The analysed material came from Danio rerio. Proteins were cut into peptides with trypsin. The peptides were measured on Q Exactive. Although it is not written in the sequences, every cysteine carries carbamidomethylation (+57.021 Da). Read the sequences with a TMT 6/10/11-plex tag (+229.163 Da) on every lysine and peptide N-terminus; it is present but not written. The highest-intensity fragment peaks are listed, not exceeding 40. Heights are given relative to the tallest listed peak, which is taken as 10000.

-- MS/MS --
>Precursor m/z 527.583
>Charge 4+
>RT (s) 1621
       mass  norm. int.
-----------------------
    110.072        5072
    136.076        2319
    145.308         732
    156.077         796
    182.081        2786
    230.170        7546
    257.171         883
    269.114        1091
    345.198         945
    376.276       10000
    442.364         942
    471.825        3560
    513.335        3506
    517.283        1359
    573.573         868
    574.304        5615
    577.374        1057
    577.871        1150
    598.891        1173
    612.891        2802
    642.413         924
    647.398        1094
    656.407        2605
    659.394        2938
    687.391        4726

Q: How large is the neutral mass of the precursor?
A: In daltons, 2106.303, from (m/z − 1.00728) × 4.

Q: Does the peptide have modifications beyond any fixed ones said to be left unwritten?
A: No, none to report.

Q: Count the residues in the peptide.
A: Length: 13 residues.

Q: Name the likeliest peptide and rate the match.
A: ELLKPNASVALHK
Probability: 99%
Runners-up: none found

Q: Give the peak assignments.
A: 110.072 (immonium H), 230.170 (whole tag), 257.171 (y2^2), 376.276 (y1), 471.825 (b4^2), 513.335 (y2), 577.374 (b6^2), 577.871 (b6^2 13C), 612.891 (b7^2), 647.398 (b8-H2O^2), 656.407 (b8^2)

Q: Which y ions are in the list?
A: y1 and y2.

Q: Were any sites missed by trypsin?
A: None were missed.

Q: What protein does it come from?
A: 26S proteasome regulatory subunit 6B (psmc4, A8E565), residues 122 to 134.

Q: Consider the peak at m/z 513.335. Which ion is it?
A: At m/z 513.335 the ion is y2, which denotes the last 2 residues (HK), charge 1+.